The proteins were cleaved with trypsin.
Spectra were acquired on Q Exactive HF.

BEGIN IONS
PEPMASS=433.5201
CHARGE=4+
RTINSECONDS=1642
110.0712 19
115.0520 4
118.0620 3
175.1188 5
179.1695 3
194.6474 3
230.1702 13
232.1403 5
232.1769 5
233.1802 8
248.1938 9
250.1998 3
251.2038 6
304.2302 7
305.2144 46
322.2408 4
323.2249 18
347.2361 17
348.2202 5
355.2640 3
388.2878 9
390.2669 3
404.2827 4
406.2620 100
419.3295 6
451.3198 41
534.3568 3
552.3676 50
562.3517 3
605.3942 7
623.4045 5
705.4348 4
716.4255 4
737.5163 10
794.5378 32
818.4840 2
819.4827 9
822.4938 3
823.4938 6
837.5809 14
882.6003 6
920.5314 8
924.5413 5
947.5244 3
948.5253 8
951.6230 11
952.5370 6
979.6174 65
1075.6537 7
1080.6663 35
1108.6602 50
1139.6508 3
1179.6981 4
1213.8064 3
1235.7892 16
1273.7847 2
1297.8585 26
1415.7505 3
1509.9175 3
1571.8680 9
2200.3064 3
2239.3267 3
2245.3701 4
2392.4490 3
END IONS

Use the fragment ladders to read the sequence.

Neutral precursor mass: 1730.051 Da, from m/z 433.5201 at charge 4+.

y series, C-terminal end first, starting from the mass of water plus a proton (19.018):
y1 451.3198: +432.3020 = K(+304.21)
y2 552.3676: +101.0478 = T
y3 623.4045: +71.0369 = A
The last y ion falls 1107.65 short of MH+, which corresponds to a stretch that the mass alone does not identify

b series read N-terminus first; origin at a proton (1.007):
b1 737.5163: +736.5090 = K(+304.21) with the terminal +304.21
b2 794.5378: +57.0215 = G
b4 979.6174: +185.0796 = maybe A + N, or G + Q; order not shown
b5 1108.6602: +129.0428 = E
b6 1179.6981: +71.0379 = A
Step from the final b ion to the whole peptide (MH+ - H2O): 533.35 = maybe K(+304.21) + T; order not shown

Putting the steps together: (+304.21)-K(+304.21)G{185.0796}EATK(+304.21). This is not a full sequence.

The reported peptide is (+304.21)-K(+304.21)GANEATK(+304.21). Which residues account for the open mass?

185.0796 Da is AN, whose residues add up to 185.080.
The whole peptide comes to 1730.051 Da, against 1730.051 measured.

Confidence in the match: firm
Peaks accounted for:
cleaved tag: 305.2144
y1: 451.3198
y2-H2O: 534.3568
y2: 552.3676
y3-H2O: 605.3942
y3: 623.4045
b1: 737.5163
b2: 794.5378
a3: 837.5809
a4: 951.6230
b4: 979.6174
a5: 1080.6663
b5: 1108.6602
b6: 1179.6981